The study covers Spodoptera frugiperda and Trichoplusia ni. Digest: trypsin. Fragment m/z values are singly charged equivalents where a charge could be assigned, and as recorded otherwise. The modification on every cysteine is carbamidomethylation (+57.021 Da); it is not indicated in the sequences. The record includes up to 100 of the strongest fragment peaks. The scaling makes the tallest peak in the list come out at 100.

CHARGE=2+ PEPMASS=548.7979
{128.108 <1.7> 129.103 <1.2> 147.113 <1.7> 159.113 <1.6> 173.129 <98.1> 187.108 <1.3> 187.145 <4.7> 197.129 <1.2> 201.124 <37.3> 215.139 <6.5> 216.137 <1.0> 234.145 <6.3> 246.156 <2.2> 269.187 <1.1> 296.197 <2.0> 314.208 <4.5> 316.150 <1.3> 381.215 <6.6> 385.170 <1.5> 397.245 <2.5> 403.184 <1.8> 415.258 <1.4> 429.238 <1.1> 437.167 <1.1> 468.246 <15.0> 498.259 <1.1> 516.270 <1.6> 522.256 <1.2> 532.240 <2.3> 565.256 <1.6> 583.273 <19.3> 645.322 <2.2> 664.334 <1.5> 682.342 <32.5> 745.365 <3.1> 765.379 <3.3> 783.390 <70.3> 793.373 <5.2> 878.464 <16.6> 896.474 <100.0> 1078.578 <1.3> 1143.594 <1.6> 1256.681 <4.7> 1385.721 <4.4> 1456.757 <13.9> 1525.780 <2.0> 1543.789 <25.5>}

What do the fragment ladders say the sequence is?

The precursor at m/z 548.7979 with charge 2+ has a neutral mass of 1095.581 Da.

For the y series, read from the C-terminus and start from water plus a proton (19.018):
y1 147.113: +128.095 = K
y2 234.145: +87.032 = S
y3 381.215: +147.070 = F
y4 468.246: +87.031 = S
y5 583.273: +115.027 = D
y6 682.342: +99.069 = V
y7 783.390: +101.048 = T
y8 896.474: +113.084 = L/I
Between the last y ion and the whole peptide (MH+): 200.11 = a gap consistent with L/I + S, or T + V

b ions: N-terminus first, starting mass one proton (1.007):
b2 201.124: +200.117 = a gap consistent with L/I + S, or T + V
b3 314.208: +113.084 = L/I
b4 415.258: +101.050 = T

Partial sequence: [200.117 Da]LTVDSFSK. L = Leu or Ile.

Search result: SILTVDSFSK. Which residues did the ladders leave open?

200.117: SI, 200.116 by calculation
The peptide's calculated mass is 1095.581 Da.

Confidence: 99%
Fragment ions: {"129.10": "y1-H2O", "147.11": "y1", "173.13": "a2", "187.15": "int(LT-CO)", "197.13": "int(LT-H2O)", "201.12": "b2", "215.14": "int(LT)", "216.14": "y2-H2O", "234.15": "y2", "296.20": "b3-H2O", "314.21": "b3", "316.15": "int(TVD)", "381.22": "y3", "397.25": "b4-H2O", "403.18": "int(TVDS)", "415.26": "b4", "429.24": "int(LTVD)", "437.17": "int(DSFS)", "468.25": "y4", "583.27": "y5", "664.33": "y6-H2O", "682.34": "y6", "765.38": "y7-H2O", "783.39": "y7", "878.46": "y8-H2O", "896.47": "y8"}